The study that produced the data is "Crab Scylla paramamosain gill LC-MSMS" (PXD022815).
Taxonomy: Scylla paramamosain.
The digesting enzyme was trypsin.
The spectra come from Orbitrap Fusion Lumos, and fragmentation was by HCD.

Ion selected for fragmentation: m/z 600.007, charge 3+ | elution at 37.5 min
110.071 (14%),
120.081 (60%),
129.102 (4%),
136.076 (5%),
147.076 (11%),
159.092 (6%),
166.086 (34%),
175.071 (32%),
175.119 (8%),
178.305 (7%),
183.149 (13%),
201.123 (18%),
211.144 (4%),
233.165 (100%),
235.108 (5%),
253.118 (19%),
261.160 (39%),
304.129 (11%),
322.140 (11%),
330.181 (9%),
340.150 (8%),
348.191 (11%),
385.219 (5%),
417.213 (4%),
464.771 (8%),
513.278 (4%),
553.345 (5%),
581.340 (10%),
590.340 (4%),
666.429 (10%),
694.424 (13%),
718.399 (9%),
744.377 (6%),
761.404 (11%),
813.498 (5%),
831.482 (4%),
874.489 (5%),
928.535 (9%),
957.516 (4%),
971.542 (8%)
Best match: IRDPVLFPSFIHTQK
Estimated confidence: 65%
Not ruled out: none of these, probability 35%
Precursor neutral mass: 1796.999 Da
Ion assignments:
immonium H	110.071
immonium F	120.081
y1-H2O	129.102
b3	385.219
y4	513.278
a5	553.345
b5	581.340
a6	666.429
b6	694.424
y8	957.516